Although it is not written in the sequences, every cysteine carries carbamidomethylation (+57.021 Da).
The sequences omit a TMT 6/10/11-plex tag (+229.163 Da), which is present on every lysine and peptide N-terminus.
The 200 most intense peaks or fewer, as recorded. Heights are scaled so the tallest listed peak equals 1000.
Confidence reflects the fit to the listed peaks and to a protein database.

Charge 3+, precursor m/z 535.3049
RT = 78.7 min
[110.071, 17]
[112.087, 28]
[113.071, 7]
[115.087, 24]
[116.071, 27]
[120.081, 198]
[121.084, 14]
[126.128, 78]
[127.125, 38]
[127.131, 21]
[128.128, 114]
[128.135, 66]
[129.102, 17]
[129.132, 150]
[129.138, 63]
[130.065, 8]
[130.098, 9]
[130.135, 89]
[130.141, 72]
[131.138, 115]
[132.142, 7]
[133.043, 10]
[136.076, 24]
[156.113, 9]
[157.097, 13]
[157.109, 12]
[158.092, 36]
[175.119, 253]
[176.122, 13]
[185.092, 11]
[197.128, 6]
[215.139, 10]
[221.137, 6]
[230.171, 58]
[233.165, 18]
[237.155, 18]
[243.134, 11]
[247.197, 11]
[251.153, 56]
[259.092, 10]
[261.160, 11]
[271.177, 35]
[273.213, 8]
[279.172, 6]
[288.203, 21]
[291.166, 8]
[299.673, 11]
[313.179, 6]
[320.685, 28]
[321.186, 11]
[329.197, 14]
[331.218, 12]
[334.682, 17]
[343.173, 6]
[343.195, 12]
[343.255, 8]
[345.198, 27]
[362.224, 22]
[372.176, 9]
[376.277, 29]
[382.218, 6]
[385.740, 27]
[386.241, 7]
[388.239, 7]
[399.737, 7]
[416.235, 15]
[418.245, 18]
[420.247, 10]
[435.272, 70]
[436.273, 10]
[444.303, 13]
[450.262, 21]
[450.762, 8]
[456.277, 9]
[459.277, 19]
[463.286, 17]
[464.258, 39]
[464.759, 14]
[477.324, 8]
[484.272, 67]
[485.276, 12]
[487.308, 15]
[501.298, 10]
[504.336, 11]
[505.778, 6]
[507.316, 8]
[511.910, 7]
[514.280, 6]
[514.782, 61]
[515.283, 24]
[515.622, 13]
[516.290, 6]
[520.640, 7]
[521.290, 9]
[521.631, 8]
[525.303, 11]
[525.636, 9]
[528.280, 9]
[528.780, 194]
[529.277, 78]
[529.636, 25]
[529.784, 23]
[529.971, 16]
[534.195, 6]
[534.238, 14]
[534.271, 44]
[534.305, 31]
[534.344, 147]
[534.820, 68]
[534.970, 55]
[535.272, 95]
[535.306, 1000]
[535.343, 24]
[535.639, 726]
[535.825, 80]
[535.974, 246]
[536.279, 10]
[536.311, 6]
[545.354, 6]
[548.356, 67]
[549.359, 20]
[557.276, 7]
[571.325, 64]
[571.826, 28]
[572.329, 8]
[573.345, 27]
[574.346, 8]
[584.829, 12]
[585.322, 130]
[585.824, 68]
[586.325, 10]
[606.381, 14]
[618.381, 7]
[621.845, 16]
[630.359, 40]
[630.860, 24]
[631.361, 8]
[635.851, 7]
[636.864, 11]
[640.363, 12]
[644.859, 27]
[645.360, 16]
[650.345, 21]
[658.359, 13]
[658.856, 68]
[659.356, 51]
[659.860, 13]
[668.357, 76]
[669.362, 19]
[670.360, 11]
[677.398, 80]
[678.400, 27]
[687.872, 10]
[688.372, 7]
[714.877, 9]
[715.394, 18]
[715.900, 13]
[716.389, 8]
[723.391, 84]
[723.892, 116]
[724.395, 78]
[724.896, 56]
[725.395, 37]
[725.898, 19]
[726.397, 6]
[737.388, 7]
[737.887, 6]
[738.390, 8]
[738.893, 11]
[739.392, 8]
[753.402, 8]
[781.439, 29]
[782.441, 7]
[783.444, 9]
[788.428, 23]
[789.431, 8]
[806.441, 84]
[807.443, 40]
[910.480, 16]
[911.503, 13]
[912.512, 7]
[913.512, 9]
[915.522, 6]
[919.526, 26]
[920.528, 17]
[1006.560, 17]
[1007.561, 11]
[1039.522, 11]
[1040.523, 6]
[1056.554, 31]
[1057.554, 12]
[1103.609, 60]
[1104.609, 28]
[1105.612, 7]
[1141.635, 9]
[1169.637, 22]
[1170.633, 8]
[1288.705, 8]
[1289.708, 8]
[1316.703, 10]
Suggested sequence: DRPSLEEIFLR - confident
Modified residues: only the fixed ones; Formula: C69[13C]4H119N18[15N]O21; Backbone bonds with an ion: 10 of 10; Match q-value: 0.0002; Residues whose order the peaks leave open: none
Explained peaks: y1 = 175.119 | y2 = 288.203 | y3 = 435.272 | y4 = 548.356 | y5 = 677.398 | y6 = 806.441 | y7 = 919.526 | y8 = 1006.560 | y9 = 1103.609 | y10++ = 630.359 | b1 = 345.198 | b2 = 501.298 | b2++ = 251.153 | b4++ = 343.195 | b5++ = 399.737 | b6++ = 464.258 | b7 = 1056.554 | b7++ = 528.780 | b8 = 1169.637 | b8++ = 585.322 | b9 = 1316.703 | b9++ = 658.856 | b10++ = 715.394 | y1-H2O = 157.109 | y1-NH3 = 158.092 | y2-NH3 = 271.177 | y3-NH3 = 418.245 | y6-H2O = 788.428 | y10-NH3++ = 621.845 | b2-NH3 = 484.272 | b3-NH3++ = 291.166 | b4-NH3 = 668.357 | b4-NH3++ = 334.682 | b5-NH3 = 781.439 | b6-NH3 = 910.480 | b7-NH3 = 1039.522 | b9-NH3++ = 650.345 | a8 = 1141.635 | a9 = 1288.705 | precursor+++ = 535.306 | internal PS-CO = 157.097 | internal PS = 185.092 | internal LE-CO = 215.139 | internal IF-CO = 233.165 | internal LE = 243.134 | internal EE = 259.092 | internal IF = 261.160 | internal LEE = 372.176 | immonium R-NH3 = 112.087 | immonium F = 120.081 | whole tag = 230.171 | reporter ion = 126.128 | reporter ion = 127.125 | reporter ion = 127.131 | reporter ion = 128.128 | reporter ion = 128.135 | reporter ion = 129.132 | reporter ion = 129.138 | reporter ion = 130.135 | reporter ion = 130.141 | reporter ion = 131.138 | immonium F 13C = 121.084 | reporter ion 13C = 132.142 | y1 13C = 176.122 | y3 13C = 436.273 | b6++ 13C = 464.759 | b2-NH3 13C = 485.276 | b7++ 13C = 529.277 | b7++ 13C2 = 529.784 | precursor+++ 13C = 535.639 | precursor+++ 13C2 = 535.974 | precursor+++ 13C3 = 536.311 | y4 13C = 549.359 | b8++ 13C = 585.824 | b8++ 13C2 = 586.325 | y10++ 13C = 630.860 | y10++ 13C2 = 631.361 | b9++ 13C = 659.356 | b9++ 13C2 = 659.860 | b4-NH3 13C = 669.362 | b4-NH3 13C2 = 670.360 | y5 13C = 678.400 | b10++ 13C = 715.900 | b10++ 13C2 = 716.389 | b5-NH3 13C = 782.441 | y6-H2O 13C = 789.431 | y6 13C = 807.443 | y7 13C = 920.528 | y8 13C = 1007.561 | b7-NH3 13C = 1040.523 | b7 13C = 1057.554 | y9 13C = 1104.609 | y9 13C2 = 1105.612 | b8 13C = 1170.633 | a9 13C = 1289.708

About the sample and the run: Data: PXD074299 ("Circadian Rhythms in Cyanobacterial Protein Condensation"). Sample species: Synechococcus elongatus PCC 7942 = FACHB-805. Sample details: strain: PCC 7942; time: dawn; extract: soluble supernatant fraction. Proteolytic enzyme: trypsin. Note that the data were acquired on Orbitrap Fusion Lumos with HCD fragmentation.